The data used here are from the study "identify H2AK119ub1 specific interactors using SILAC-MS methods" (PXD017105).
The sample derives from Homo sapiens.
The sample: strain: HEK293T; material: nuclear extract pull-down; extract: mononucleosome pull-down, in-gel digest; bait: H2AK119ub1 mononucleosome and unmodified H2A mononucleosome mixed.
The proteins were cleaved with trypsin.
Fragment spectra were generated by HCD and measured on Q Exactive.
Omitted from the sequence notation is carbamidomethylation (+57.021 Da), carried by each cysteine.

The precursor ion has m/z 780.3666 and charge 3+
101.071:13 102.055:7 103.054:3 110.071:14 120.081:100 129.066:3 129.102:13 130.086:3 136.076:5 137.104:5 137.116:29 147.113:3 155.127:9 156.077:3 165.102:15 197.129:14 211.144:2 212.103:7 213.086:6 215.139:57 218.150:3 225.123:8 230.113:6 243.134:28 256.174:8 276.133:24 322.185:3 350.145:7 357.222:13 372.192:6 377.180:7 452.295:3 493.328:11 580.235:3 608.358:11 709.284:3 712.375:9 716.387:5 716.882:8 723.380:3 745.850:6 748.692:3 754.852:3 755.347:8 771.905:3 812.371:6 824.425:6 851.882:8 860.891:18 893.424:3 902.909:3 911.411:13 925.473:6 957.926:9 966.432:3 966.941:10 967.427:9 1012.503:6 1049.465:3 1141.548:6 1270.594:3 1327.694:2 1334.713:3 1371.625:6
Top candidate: ELFQTPDHTEESTTDDK(+8.01)TTK(+8.01), probability 99%
Formula: C85[13C]12H151N21[15N]4O41 | Calculated mass: 2338.0783 Da | Precursor error: -0.2 ppm | From protein: Proliferation marker protein Ki-67 (MKI67, P46013) | Location: 2081-2100 | Order not shown by the fragments: E1-L2, F3-Q4
Peak labels:
120.081  Imm-F
215.139  a(2)
137.116  y(1)-H2O
243.134  b(2)
276.133  internal FQ
860.891  y(15) 2+
110.071  Imm-H
357.222  y(3)
911.411  y(16) 2+
101.071  Imm-Q
493.328  y(4)
608.358  y(5)
966.941  y(17)-NH3 2+
155.127  y(1)
851.882  y(15)-H2O 2+
225.123  b(2)-H2O
256.174  y(2)
377.180  internal FQT
102.055  a(1)
350.145  internal PDH
212.103  internal QT-H2O
925.473  y(8)
1141.548  y(10)
824.425  y(7)
1012.503  y(9)
230.113  internal QT
1371.625  y(12)
213.086  internal PD
372.192  b(3)-H2O
745.850  y(13)-H2O 2+
812.371  y(14) 2+
754.852  y(13) 2+
1270.594  y(11)
723.380  y(6)
902.909  y(16)-NH3 2+
580.235  internal PDHTE
966.432  y(17)-H2O 2+